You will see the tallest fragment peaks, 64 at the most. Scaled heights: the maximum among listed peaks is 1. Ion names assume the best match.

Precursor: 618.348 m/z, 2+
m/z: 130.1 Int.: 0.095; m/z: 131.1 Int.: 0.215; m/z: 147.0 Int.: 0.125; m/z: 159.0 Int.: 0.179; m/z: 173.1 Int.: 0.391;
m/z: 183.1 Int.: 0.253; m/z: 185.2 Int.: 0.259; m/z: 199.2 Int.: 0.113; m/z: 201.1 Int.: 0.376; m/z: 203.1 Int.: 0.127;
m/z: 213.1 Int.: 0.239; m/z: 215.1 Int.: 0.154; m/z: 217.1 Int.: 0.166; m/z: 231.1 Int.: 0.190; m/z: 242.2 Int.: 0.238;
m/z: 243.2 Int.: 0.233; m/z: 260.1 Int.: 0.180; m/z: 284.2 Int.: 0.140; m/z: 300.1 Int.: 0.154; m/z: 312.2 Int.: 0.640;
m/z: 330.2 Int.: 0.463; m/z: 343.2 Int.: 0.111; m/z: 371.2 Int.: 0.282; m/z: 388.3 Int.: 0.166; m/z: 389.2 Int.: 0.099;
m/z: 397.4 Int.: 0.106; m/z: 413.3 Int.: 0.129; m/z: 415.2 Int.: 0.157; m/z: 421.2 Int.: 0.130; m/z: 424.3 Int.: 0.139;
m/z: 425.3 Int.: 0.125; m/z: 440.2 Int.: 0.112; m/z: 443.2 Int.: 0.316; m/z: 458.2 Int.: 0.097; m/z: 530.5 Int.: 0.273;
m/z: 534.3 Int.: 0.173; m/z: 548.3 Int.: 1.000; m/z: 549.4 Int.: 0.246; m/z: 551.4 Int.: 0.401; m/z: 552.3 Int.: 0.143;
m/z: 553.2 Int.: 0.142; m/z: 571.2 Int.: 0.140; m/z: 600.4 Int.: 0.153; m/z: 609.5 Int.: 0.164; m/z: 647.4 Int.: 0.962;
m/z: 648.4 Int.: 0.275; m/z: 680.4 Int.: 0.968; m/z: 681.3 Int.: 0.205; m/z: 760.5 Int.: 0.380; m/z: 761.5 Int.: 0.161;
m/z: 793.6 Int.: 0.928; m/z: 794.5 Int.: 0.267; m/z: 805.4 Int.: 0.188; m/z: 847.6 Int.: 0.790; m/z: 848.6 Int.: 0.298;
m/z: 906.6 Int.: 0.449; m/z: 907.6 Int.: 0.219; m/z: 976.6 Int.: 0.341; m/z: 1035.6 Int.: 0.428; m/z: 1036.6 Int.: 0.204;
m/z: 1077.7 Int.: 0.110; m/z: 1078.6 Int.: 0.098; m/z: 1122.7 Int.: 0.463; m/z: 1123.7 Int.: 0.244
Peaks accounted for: 147.0 [y1] | 260.1 [y2] | 388.3 [y3] | 551.4 [y4] | 680.4 [y5] | 793.6 [y6] | 397.4 [y6 2+] | 906.6 [y7] | 1035.6 [y8] | 1122.7 [y9] | 201.1 [b2] | 330.2 [b3] | 443.2 [b4] | 976.6 [b8] | 130.1 [y1-NH3] | 242.2 [y2-H2O] | 534.3 [y4-NH3] | 183.1 [b2-H2O] | 312.2 [b3-H2O] | 173.1 [a2] | 415.2 [a4] | 609.5 [precursor-H2O 2+] | 552.3 [y4 M+1] | 681.3 [y5 M+1] | 794.5 [y6 M+1] | 907.6 [y7 M+1] | 1036.6 [y8 M+1] | 1123.7 [y9 M+1]
Match: LSELIEYQIK, firm
Modified residues: none | Elemental formula: C57H94N12O18 | Calculated monoisotopic mass: 1234.6809 Da | Matched intensity: 51% | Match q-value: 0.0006

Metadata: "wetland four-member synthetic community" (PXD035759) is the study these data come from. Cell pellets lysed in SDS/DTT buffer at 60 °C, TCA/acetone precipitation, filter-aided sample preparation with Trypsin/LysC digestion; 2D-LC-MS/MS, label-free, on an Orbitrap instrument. Experimental condition: organism: Ruminiclostridium cellulolyticum + Desulfovibrio vulgaris + Methanospirillum hungatei + Methanosaeta concilii; strain: H10 + Hildenborough + JF-1 + GP6; material: cells (quad-culture cell pellet); medium: modified VM medium with 10 g/L cellulose. Proteolytic enzyme: trypsin. Which instrument and fragmentation? LTQ Orbitrap Elite and HCD. The fragment scans are low resolution (about ±0.5 m/z).